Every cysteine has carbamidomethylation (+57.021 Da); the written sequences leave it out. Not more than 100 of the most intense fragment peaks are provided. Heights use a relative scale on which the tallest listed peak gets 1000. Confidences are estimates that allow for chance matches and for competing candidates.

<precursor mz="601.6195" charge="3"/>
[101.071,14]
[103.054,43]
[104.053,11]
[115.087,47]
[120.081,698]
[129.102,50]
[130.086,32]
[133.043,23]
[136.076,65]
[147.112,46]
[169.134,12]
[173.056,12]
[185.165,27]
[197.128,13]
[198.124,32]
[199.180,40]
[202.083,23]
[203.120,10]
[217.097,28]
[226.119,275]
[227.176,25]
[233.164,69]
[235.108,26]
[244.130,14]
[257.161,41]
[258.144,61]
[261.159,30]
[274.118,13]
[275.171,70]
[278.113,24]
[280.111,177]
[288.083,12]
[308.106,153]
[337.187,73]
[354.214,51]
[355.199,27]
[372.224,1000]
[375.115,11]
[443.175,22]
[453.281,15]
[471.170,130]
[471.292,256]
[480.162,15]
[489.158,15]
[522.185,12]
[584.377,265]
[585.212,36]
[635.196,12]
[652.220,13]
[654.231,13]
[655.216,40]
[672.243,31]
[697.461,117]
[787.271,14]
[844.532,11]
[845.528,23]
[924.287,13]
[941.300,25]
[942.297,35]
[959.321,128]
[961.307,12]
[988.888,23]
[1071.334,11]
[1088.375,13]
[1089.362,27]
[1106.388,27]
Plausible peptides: {"CFYNSDGDFLIVPQK": "99%"}
Mods: only the fixed ones
Theoretical neutral mass: 1801.8345 Da
Mass error: +1.2 ppm
Matched intensity: 91%
Bonds covered: 12 of 14
Source protein: Homogentisate 1,2-dioxygenase (HGD, Q93099)
Position in protein: 146-160
Organism: Homo sapiens
Ions assigned:
| m/z | ion |
|---|---|
| 372.22 | y3 |
| 120.08 | immonium F |
| 226.12 | internal PQ |
| 584.38 | y5 |
| 471.29 | y4 |
| 280.11 | a2 |
| 308.11 | b2 |
| 471.17 | b3 |
| 959.32 | b8 |
| 697.46 | y6 |
| 275.17 | y2 |
| 233.16 | internal FL-CO |
| 136.08 | immonium Y |
| 258.14 | y2-NH3 |
| 354.21 | y3-H2O |
| 129.10 | y1-H2O |
| 147.11 | y1 |
| 257.16 | y2-H2O |
| 199.18 | internal LI-CO |
| 655.22 | b5-NH3 |
| 585.21 | b4 |
| 942.30 | b8-NH3 |
| 130.09 | y1-NH3 |
| 198.12 | internal PQ-CO |
| 672.24 | b5 |
| 261.16 | internal FL |
| 1106.39 | b9 |
| 1089.36 | b9-NH3 |
| 355.20 | y3-NH3 |
| 227.18 | internal LI |
| 941.30 | b8-H2O |
| 278.11 | internal YN |
| 202.08 | internal NS |
| 133.04 | a1 |
| 443.18 | a3 |
| 453.28 | y4-H2O |
| 101.07 | immonium Q |
| 787.27 | b6 |
| 197.13 | internal VP |
| 654.23 | b5-H2O |
| 1088.38 | b9-H2O |
| 169.13 | internal VP-CO |
| 288.08 | internal DGD |
| 173.06 | internal DG |
| 844.53 | y7 |
| 375.12 | internal SDGD |

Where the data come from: Origin (species): Homo sapiens. The peptides result from digestion with trypsin. Ions fragmented via HCD.